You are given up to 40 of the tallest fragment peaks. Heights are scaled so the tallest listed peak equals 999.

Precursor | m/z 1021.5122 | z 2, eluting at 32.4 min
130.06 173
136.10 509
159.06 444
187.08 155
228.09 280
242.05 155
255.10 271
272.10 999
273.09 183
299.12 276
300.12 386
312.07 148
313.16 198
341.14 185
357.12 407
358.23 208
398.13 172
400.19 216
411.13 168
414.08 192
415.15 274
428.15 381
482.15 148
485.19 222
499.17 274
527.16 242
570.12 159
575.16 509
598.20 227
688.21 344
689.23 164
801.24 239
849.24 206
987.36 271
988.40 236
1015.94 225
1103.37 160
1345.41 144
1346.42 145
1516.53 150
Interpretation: WIGAVAVNEDWLLC(cam)GGGPK - very strong, 99%
Mods: carbamidomethylation on C14
Mass error: +0.4 ppm
Matched intensity: 57%
Bonds covered: 11 of 18
Fragment matches: y1-NH3 (130.06), a2 (272.10), b2 (300.12), y4-NH3 (341.14), b3 (357.12), y5-NH3 (398.13), a4 (400.19), b4-NH3 (411.13), y5 (415.15), b4 (428.15), a5 (499.17), b5 (527.16), y6 (575.16), b6 (598.20), y7 (688.21), y7 isotope (689.23), y8 (801.24), y9 (987.36), y12 (1345.41), y12 isotope (1346.42)

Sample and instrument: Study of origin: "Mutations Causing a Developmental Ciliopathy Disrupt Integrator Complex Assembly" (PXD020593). The study covers Drosophila melanogaster and Homo sapiens. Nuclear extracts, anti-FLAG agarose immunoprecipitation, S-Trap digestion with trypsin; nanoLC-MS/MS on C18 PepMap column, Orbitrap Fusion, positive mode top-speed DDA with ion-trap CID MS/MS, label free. Sample conditions: strain: S2. The protein sample was treated with trypsin for digestion. The mass spectrometer was Orbitrap Fusion. Fragment masses are of low resolution, good to about 0.5 m/z.